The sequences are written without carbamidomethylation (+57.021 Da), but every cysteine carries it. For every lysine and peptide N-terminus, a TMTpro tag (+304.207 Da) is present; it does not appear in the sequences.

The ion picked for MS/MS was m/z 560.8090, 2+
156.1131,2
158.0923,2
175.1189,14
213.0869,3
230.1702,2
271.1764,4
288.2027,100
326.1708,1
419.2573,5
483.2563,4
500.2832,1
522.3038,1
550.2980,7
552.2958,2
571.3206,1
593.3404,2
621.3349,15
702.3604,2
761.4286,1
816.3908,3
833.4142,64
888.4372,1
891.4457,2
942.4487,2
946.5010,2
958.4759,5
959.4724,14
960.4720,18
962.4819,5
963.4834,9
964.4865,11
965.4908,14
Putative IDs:
- NMAPDLR	98%
Monoisotopic mass: 1119.6031 Da; Precursor mass error: +0.3 ppm; Backbone bonds with an ion: 5 of 6; From protein: Alpha-adducin (Add1, Q9QYC0); Residues: 40-46; Measured neutral mass: 1119.603 Da
Peak annotations: y1-NH3 = 158.0923, y1 = 175.1189, internal PD = 213.0869, y2-NH3 = 271.1764, y2 = 288.2027, internal PDL = 326.1708, b1 = 419.2573, y4-NH3 = 483.2563, y4 = 500.2832, a2 = 522.3038, b2 = 550.2980, prec-NH3^2 = 552.2958, y5 = 571.3206, a3 = 593.3404, b3 = 621.3349, y6 = 702.3604, b5-NH3 = 816.3908, b5 = 833.4142, b6 = 946.5010

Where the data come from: The sample originates from Mus musculus. Recorded for this sample: extract: streptavidin-enriched biotinylated proteins; fraction: fraction 4. The protease here was trypsin. Ion dissociation was performed by HCD.